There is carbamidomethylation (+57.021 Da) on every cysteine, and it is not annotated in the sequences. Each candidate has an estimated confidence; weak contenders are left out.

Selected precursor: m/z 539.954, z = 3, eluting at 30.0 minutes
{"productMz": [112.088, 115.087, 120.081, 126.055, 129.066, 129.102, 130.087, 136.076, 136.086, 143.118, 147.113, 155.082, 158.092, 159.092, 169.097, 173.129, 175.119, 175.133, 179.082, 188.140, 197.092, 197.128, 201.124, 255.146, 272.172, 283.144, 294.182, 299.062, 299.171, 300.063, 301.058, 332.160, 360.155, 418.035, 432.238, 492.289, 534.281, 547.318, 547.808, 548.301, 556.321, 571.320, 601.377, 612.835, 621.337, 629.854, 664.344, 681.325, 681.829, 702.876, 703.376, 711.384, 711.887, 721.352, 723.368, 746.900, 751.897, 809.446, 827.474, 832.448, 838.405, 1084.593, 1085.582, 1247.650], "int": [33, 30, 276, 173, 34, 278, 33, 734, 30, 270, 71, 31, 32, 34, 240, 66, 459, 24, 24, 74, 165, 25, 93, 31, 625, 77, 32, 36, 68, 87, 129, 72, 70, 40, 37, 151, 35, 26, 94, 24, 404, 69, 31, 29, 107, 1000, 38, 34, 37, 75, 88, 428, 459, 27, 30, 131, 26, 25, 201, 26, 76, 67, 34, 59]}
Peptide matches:
1. (fo)-PAYFQRPENALKR - fair, 80%
Annotation:
| m/z | ion |
|---|---|
| 112.088 | imm R-NH3 |
| 120.081 | imm F |
| 126.055 | b1 |
| 136.076 | imm Y |
| 158.092 | y1-NH3 |
| 169.097 | a2 |
| 175.119 | y1 |
| 179.082 | b2-H2O |
| 197.092 | b2 |
| 299.171 | internal NAL |
| 332.160 | a3 |
| 360.155 | b3 |
| 432.238 | internal FQR |
| 492.289 | y8²⁺ |
| 534.281 | prec-NH3³⁺ |
| 547.318 | y9-H2O²⁺ |
| 547.808 | y9-NH3²⁺ |
| 556.321 | y9²⁺ |
| 601.377 | y5 |
| 621.337 | y10-NH3²⁺ |
| 629.854 | y10²⁺ |
| 702.876 | y11-NH3²⁺ |
| 703.376 | y11-NH3²⁺+i |
| 711.384 | y11²⁺ |
| 711.887 | y11²⁺+i |
| 746.900 | y12²⁺ |
| 827.474 | y7 |

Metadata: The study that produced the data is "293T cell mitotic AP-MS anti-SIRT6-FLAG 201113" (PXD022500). Source organism: Homo sapiens. Experimental condition: strain: HEK293T; material: cells; treatment: paclitaxel (mitotic arrest); time: mitosis; medium: DMEM with 10% fetal bovine serum; extract: anti-FLAG immunoprecipitation, in-gel digest. Proteins were proteolysed with trypsin. Spectra from Q Exactive HF, fragmentation method HCD.